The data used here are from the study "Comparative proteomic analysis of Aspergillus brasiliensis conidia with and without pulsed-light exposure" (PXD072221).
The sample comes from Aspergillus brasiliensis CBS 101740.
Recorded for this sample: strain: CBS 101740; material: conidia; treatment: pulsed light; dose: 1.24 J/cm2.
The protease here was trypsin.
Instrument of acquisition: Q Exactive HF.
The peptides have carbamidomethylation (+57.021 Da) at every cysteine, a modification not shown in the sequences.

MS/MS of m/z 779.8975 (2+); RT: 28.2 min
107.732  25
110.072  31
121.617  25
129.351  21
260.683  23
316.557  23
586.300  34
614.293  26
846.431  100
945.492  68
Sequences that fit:
#1 IYEAHVGISSPETR (prob. 0.60)
Neutral mass: 1557.780 Da
Labelled peaks:
846.431 → y8
945.492 → y9
614.293 → b5
586.300 → a5
110.072 → imm H